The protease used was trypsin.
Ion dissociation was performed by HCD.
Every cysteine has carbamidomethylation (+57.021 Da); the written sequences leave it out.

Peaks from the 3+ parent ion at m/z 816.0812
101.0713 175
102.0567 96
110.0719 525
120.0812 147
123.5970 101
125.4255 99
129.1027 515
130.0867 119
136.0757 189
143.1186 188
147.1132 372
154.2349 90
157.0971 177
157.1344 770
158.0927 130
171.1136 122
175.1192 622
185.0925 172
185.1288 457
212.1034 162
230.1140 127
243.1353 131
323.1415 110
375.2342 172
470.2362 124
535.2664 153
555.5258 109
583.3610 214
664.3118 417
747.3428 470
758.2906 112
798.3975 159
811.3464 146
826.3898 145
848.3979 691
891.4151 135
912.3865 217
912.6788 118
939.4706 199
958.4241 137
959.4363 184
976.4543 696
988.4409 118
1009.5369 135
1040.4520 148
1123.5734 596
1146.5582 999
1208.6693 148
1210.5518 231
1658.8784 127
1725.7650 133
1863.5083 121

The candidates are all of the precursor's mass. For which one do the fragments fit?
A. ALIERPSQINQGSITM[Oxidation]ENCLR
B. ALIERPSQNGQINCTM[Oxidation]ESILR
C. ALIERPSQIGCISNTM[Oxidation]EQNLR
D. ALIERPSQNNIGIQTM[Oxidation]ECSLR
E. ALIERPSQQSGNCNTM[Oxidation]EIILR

It is D, ALIERPSQNNIGIQTM[Oxidation]ECSLR.

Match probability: 99%
Ion assignments:
- y10-CH4SO, 1146.5582
- a2, 157.1344
- y8-CH4SO, 976.4543
- y7-CH4SO, 848.3979
- y1, 175.1192
- b10, 1123.5734
- y6-CH4SO, 747.3428
- b2, 185.1288
- y5, 664.3118
- y10, 1210.5518
- y7, 912.3865
- b5, 583.3610
- imm Q, 101.0713
- y3, 375.2342
- y4, 535.2664
- y8, 1040.4520
- y6, 811.3464
- b9, 1009.5369
- y1-NH3, 158.0927
- int ERPS, 470.2362
- imm E, 102.0567